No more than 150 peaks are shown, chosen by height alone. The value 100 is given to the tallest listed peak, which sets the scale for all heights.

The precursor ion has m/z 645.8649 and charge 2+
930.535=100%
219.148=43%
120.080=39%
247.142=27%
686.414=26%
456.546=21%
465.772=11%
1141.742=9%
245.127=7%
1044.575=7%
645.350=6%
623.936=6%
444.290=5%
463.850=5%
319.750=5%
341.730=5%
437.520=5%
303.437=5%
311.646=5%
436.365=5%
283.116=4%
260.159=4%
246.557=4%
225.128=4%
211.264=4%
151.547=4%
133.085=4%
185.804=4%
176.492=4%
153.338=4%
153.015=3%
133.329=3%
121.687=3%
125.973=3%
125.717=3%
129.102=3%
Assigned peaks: imm. F at 120.080, a2 at 219.148, int(PF) at 245.127, b2 at 247.142, y4 at 444.290, y8²⁺ at 465.772, y6 at 686.414, y8 at 930.535, y9 at 1044.575
Likeliest peptide: FVNPFLEGLVR
Posterior probability: 0.90
Modifications: none | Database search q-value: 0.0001 | Taxon: Arabidopsis thaliana

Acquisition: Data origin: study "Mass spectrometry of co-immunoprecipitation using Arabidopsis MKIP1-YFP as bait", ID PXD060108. The sample was taken from Arabidopsis thaliana. Conditions of this sample: strain: Col-0; extract: anti-YFP co-immunoprecipitate. The digest was prepared with trypsin. What were the spectra measured on? Q Exactive. Fragment m/z values are singly charged equivalents where a charge could be assigned, and as recorded otherwise.